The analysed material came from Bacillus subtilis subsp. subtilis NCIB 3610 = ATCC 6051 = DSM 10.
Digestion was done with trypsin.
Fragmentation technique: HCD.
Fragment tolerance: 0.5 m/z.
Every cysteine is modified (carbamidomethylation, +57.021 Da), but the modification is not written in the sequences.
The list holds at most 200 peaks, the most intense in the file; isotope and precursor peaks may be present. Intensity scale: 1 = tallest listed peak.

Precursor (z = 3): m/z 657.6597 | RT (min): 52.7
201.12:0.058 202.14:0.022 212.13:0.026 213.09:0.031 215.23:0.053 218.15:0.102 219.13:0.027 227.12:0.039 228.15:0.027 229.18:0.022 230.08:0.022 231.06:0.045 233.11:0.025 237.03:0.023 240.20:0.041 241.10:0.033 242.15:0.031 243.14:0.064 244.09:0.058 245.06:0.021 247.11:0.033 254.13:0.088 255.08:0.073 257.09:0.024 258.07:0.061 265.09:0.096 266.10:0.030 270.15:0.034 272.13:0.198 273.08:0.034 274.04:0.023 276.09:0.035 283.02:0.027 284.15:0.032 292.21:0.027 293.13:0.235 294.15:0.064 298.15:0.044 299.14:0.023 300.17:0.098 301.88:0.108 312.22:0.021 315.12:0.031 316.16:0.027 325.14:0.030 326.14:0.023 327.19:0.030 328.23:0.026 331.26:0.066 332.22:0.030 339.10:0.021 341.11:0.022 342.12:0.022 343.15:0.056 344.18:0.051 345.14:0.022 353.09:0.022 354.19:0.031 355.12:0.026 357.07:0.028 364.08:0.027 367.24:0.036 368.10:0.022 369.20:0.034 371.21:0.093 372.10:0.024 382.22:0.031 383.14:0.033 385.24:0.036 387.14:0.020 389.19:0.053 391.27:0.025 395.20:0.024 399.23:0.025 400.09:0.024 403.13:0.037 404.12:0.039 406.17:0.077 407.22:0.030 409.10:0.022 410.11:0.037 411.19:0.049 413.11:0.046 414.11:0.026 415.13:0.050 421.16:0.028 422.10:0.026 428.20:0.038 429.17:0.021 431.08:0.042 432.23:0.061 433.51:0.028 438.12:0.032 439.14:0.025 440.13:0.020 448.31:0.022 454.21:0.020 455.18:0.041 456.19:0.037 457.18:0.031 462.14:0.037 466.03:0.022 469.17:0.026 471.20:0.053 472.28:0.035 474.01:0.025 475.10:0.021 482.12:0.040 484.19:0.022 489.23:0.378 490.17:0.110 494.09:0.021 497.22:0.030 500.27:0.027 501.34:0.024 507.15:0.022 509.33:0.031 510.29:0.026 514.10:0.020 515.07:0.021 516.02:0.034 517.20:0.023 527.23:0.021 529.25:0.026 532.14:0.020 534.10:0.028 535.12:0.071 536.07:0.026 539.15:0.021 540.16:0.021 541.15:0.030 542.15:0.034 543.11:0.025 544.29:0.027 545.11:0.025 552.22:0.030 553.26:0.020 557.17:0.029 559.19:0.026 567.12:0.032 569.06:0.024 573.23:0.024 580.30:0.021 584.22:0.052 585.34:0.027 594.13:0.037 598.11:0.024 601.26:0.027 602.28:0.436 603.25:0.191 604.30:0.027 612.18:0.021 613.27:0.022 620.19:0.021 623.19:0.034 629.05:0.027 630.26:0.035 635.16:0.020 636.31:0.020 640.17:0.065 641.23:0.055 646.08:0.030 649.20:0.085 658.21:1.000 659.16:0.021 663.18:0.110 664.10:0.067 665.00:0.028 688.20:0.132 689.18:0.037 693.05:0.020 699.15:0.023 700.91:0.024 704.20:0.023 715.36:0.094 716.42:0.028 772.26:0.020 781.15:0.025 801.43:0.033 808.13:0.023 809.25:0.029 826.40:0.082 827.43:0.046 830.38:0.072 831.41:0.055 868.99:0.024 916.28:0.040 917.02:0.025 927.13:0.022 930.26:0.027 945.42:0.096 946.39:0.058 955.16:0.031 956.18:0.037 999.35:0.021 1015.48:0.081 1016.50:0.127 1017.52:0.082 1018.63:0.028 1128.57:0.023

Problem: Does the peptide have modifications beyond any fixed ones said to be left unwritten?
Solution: No reportable modification.

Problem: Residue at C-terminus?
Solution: Lysine (K).

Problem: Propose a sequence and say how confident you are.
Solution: YELEQYEADDIIGTLAK
Confidence: 99%
Runners-up: none in contention

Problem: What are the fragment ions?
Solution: y2 = 218.15, a2 = 265.09, b2 = 293.13, y3 = 331.26, b3 = 406.17, b3 13C = 407.22, y4 = 432.23, y5-H2O = 471.20, y5 = 489.23, y5 13C = 490.17, b4 = 535.12, b4 13C = 536.07, y6 = 602.28, y6 13C = 603.25, b5 = 663.18, y7 = 715.36, y7 13C = 716.42, y8 = 830.38, y9 = 945.42, y9 13C = 946.39, y10 = 1016.50, y10 13C = 1017.52

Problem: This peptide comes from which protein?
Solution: DNA polymerase I (polA, O34996), residues 105 to 121.

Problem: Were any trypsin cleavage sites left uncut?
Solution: No site was missed.

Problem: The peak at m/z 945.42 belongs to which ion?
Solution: mz=945.42; ion=y9; description=the last 9 residues (DDIIGTLAK), charge 1+

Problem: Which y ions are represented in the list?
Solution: y2, y3, y4, y5, y6, y7, y8, y9 and y10.